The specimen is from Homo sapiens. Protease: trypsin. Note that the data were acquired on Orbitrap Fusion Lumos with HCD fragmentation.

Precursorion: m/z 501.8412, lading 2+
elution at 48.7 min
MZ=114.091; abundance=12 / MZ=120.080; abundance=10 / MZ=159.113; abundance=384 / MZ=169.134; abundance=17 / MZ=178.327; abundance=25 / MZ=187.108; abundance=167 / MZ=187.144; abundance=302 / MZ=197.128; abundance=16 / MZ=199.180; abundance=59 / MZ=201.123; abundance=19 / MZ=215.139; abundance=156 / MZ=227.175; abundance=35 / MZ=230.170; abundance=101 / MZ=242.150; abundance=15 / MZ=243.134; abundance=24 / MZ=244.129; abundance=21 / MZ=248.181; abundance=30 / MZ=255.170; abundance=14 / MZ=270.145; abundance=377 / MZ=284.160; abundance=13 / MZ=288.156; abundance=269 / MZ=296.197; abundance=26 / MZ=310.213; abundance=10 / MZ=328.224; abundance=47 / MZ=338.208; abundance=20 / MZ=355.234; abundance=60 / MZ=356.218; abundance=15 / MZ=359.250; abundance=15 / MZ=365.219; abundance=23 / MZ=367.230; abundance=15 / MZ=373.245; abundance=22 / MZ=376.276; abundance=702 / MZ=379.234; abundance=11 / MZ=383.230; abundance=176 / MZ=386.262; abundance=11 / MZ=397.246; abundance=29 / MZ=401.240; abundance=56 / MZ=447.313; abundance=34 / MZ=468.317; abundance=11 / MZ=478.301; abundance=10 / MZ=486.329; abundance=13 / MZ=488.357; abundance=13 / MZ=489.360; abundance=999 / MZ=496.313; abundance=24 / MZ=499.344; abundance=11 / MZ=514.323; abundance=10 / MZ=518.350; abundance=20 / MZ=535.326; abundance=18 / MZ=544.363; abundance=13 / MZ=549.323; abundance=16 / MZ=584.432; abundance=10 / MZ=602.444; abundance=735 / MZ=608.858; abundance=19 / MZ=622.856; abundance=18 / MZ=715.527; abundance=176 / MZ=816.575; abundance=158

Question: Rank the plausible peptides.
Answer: SVTLLIK[+229.1629]
Confidence: 98%

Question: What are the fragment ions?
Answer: 159.113 (a2+), 187.108 (b2+), 187.144 (int TL-CO), 197.128 (int TL-H2O), 199.180 (int LL-CO), 201.123 (int VT), 215.139 (int TL), 227.175 (int LL), 230.170 (whole tag), 270.145 (b3-H2O+), 288.156 (b3+), 310.213 (int TLL-H2O), 328.224 (int TLL), 359.250 (y1-NH3+), 373.245 (a4+), 376.276 (y1+), 383.230 (b4-H2O+), 401.240 (b4+), 486.329 (a5+), 489.360 (y2+), 496.313 (b5-H2O+), 514.323 (b5+), 584.432 (y3-H2O+), 602.444 (y3+), 715.527 (y4+), 816.575 (y5+)